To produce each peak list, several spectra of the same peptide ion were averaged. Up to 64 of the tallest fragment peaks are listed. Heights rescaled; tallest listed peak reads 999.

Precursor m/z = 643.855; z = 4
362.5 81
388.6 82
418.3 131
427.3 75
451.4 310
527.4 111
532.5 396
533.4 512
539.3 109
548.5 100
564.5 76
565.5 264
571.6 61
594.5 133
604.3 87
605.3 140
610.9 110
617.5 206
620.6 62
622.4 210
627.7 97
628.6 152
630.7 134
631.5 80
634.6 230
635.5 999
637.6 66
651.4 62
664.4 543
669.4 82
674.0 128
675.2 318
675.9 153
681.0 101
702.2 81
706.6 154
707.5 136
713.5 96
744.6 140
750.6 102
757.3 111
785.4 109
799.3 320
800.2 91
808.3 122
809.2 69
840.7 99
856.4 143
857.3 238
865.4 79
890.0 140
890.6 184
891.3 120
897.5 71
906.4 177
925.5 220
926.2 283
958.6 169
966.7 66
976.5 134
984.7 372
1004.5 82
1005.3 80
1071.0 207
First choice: (+304.21)-INPDVDPQVHPYVATGNK(+304.21) 99%
PTMs: an iTRAQ 8-plex tag on the N-terminus and an iTRAQ 8-plex tag on K18 | Chemical formula: C101[13C]14H182N30[15N]2O34 | Share of listed intensity explained: 23% | Bonds covered: 11 of 17 | Residues the ladder does not order: P3-D4, P7-Y12
Assignments:
532.5,b2
451.4,y1
565.5,y2
925.5,b14^2
622.4,y3
958.6,b6
744.6,b4
890.0,b13^2
418.3,b1
808.3,y12^2
840.7,b12^2
1004.5,b16^2
362.5,y4^2
865.4,y13^2

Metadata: The sample comes from Arabidopsis thaliana. Acquired with CID fragmentation. Fragment masses are of low resolution, good to about 0.5 m/z.